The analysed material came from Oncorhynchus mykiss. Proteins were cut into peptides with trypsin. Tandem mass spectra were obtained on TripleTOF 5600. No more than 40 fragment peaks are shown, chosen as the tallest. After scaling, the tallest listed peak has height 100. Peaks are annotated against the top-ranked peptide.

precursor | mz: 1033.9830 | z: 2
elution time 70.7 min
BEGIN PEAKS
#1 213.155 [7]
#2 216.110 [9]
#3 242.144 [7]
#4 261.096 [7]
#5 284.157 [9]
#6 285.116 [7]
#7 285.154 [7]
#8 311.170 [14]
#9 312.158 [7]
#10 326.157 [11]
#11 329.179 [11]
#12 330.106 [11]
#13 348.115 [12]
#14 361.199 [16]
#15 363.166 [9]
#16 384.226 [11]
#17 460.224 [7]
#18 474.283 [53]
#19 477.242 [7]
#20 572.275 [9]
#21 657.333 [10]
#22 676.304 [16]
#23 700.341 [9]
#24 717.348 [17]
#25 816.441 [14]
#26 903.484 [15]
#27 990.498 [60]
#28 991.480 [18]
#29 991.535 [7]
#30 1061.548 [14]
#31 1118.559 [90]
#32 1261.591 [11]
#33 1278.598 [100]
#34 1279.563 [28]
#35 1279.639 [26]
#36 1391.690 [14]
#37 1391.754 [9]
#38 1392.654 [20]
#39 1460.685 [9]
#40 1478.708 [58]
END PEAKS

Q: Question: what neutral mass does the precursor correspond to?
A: 2065.951 Da, where the mass equals 2 times (m/z − 1.00728).

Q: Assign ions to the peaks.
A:
- 361.199: y2 +WR
- 474.283: y3 +L
- 816.441: y6 +VQD
- 903.484: y7 +S
- 990.498: y8 +S
- 1061.548: y9 +A
- 1118.559: y10 +G
- 1278.598: y11 +C(cam)
- 1391.690: y12 +L
- 1478.708: y13 +S
- 329.179: b4
- 460.224: b5 +M
- 676.304: b7 +ES
- 572.275: y4-17
- 700.341: y5-17
- 1460.685: y13-18
- 311.170: b4-18

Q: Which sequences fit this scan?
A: IGASMESLC(cam)GASSVQDLWR [0.99]

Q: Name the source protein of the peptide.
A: Fatty-acid amide hydrolase 1 (LOC110524068, A0A8K9WQ68), residues 446 to 464; number of other genes with the same peptide: 1.